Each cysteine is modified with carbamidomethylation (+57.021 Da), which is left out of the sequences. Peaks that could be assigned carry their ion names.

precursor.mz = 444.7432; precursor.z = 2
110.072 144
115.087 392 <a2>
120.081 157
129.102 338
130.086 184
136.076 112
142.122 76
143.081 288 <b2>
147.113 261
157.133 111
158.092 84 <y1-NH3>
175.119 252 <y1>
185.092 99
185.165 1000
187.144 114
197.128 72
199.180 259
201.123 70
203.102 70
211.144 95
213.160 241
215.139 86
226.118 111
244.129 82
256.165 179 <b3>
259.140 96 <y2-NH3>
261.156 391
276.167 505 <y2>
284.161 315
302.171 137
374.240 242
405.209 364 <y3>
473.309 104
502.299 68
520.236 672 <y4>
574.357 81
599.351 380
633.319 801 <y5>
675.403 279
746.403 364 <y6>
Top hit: AALLDETR (0.99)
Modifications: none | Calculated monoisotopic mass: 887.4712 Da | Error: +0.7 ppm | Bonds covered: 6 of 7 | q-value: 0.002 | Observed mass: 887.472 Da

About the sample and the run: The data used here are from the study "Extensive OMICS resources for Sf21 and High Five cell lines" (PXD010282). Species in the dataset: Spodoptera frugiperda and Trichoplusia ni. Sample conditions: strain: Sf21; material: cells; extract: tryptic peptides, high pH reversed-phase prefractionated; method: MaxQuant Andromeda peak list, HCD FTMS. The digesting enzyme was trypsin. Fragments with a clear isotope pattern were recalculated as singly charged ions.